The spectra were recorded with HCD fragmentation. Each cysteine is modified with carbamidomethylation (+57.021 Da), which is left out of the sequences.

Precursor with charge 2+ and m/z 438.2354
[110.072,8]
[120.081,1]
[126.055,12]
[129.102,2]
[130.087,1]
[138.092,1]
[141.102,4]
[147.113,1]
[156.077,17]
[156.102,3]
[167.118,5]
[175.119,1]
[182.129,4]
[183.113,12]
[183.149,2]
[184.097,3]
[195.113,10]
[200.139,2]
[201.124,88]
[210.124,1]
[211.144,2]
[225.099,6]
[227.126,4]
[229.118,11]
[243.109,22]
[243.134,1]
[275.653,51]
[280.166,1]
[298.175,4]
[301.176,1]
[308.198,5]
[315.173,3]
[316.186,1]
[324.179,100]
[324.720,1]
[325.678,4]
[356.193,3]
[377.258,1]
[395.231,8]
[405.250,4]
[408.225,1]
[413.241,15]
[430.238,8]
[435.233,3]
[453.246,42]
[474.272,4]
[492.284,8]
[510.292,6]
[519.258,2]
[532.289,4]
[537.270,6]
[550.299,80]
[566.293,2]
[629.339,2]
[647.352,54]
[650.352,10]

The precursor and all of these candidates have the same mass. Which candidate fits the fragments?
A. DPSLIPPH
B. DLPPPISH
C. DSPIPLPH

Select B (DLPPPISH). Number of matched b and y ions: 1 for A, 10 for B and 1 for C.

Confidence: 99%
Interpreted peaks: y6++ at 324.179; a2 at 201.124; y5 at 550.299; y6 at 647.352; y5++ at 275.653; y4 at 453.246; y2 at 243.109; y1 at 156.077; b2 at 229.118; int(PP) at 195.113; int(PPIS) at 395.231; immonium H at 110.072; int(PPPIS) at 492.284; y2-H2O at 225.099; int(PP-CO) at 167.118; int(LPP) at 308.198; y4++ at 227.126; y5-H2O at 532.289; a3 at 298.175; int(LPPP) at 405.250; y6-H2O++ at 315.173; y3 at 356.193; y4-H2O at 435.233; int(LP) at 211.144; int(LP-CO) at 183.149; y6-H2O at 629.339